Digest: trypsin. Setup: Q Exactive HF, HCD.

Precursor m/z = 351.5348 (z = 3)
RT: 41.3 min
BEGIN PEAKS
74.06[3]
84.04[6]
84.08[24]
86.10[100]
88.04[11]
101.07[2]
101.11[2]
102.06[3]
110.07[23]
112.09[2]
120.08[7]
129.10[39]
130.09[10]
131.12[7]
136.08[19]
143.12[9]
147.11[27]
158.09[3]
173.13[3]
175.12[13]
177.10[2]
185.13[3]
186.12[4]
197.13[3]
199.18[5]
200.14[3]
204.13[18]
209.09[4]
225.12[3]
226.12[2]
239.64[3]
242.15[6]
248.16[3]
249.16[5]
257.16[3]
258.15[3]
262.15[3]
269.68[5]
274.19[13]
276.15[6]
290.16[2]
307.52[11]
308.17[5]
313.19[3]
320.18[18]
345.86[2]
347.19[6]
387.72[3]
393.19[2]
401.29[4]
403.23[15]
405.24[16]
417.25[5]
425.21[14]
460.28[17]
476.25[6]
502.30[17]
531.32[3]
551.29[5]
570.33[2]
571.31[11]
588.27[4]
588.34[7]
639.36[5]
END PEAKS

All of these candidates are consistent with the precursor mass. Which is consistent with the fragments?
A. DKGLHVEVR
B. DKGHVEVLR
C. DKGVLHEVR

Option: A; peptide: DKGLHVEVR. b and y ions matched in the spectrum: 9 for A, 2 for B and 4 for C.

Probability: 0.98
Peak identities: immonium E-H2O at 84.04; immonium K-NH3 at 84.08; immonium L/I at 86.10; a1 at 88.04; immonium K at 101.11; immonium E at 102.06; immonium H at 110.07; immonium R-NH3 at 112.09; y1-NH3 at 158.09; y1 at 175.12; internal KG at 186.12; b2-H2O at 226.12; y2-NH3 at 257.16; y2 at 274.19; b5²⁺ at 276.15; internal GLH at 308.17; y8³⁺ at 313.19; y5²⁺ at 320.18; p-NH3³⁺ at 345.86; y3 at 403.23; y7²⁺ at 405.24; y8-H2O²⁺ at 460.28; y4 at 502.30; b5 at 551.29; y5 at 639.36